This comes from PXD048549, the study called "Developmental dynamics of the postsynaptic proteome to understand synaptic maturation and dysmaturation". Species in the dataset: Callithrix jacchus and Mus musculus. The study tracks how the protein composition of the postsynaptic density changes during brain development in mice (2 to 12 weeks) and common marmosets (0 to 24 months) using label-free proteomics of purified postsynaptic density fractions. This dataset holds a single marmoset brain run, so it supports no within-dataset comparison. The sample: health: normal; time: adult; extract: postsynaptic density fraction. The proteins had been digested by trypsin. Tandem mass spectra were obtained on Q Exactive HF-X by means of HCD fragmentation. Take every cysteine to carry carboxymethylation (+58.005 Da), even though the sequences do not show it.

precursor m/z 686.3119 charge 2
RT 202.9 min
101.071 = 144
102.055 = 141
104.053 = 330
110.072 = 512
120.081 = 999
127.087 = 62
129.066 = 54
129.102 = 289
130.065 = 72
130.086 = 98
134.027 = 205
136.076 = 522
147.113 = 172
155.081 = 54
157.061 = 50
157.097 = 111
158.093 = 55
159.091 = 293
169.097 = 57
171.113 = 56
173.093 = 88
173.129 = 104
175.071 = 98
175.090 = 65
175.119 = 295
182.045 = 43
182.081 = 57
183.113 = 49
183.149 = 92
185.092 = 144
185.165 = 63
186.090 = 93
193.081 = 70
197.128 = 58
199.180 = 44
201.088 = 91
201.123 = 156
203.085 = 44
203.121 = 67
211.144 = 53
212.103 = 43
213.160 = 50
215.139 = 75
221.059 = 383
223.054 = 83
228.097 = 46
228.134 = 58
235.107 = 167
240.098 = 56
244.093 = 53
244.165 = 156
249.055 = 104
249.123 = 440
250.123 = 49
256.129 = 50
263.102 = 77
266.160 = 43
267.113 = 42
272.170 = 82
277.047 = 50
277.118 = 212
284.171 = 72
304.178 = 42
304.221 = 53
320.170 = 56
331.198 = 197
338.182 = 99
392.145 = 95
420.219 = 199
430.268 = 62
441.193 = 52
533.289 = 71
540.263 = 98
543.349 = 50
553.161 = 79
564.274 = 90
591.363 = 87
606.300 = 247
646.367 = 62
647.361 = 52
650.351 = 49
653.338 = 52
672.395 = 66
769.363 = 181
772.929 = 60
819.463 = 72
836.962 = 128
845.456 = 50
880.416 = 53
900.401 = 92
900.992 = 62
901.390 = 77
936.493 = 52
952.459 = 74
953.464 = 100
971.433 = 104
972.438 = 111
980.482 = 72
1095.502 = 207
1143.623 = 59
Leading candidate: FEDCFEIVSPK
Estimated probability: 99%
Not ruled out: none close
Theoretical neutral mass: 1370.6064 Da
Matched intensity: 29%
Bonds covered: 9 of 10
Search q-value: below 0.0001
Protein: guanylate cyclase (GUCY1A2, F7FXA6)
Taxon: Callithrix jacchus
Neutral mass: 1370.609 Da
Order not shown by the fragments: F1-E2
Peak labels: immonium E (102.06), immonium F (120.08), y1-H2O (129.10), y1-NH3 (130.09), y1 (147.11), y2 (244.17), a2 (249.12), b2 (277.12), y3 (331.20), b3 (392.15), y4 (430.27), y5 (543.35), b4 (553.16), y6 (672.40), y7 (819.46), y8 (980.48), y9 (1095.50)
Another precursor seems to contribute: AMTHVINQGMAMYWGTSR, 3+, precursor 685.32. Ions: y1 (175.12), b2 (203.09), y4 (420.22), b4 (441.19), b5 (540.26), y5 (606.30), y6 (769.36), y7 (900.40)